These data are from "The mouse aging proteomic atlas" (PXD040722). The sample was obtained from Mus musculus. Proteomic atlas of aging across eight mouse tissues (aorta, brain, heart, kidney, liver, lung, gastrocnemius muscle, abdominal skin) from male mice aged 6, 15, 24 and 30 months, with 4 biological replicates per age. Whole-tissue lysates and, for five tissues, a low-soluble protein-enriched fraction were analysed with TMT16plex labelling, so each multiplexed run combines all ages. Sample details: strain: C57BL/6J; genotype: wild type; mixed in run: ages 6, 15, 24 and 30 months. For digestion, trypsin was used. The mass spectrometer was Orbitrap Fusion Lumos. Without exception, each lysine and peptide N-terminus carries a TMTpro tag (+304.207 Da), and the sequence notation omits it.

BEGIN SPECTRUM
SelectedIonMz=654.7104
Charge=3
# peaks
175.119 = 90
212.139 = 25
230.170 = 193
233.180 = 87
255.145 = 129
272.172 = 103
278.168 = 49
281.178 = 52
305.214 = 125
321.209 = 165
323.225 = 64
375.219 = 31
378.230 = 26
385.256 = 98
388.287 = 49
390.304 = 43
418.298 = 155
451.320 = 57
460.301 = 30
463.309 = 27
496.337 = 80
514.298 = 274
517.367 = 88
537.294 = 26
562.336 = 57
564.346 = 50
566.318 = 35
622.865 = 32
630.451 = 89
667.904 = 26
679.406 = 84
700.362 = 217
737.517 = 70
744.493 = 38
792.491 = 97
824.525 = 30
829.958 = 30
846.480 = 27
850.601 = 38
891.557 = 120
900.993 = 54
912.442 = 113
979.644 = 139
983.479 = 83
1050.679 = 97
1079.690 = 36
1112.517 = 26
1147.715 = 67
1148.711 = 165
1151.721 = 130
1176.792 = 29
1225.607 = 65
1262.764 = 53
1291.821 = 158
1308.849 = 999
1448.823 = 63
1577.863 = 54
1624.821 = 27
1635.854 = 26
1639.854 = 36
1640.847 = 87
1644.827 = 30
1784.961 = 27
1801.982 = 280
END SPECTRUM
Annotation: 175.119 = y1+, 272.172 = y2+, 385.256 = y3+, 514.298 = y4+, 700.362 = y6+, 912.442 = y8+, 983.479 = y9+, 1112.517 = y10+, 1225.607 = y11+, 737.517 = b1+, 850.601 = b2+, 979.644 = b3+, 1050.679 = b4+, 1262.764 = b6+, 1448.823 = b8+, 1577.863 = b9+, 255.145 = y2-NH3+, 305.214 = intact tag
Match: KLEAPDADELPR
Confidence: confident
Mass error: +0.8 ppm | Explained intensity: 31% | Bond coverage: 9 of 11 | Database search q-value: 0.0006 | Protein's organism: Mus musculus | Observed mass: 1961.109 Da | Order taken from the database: P5-D6, A7-D8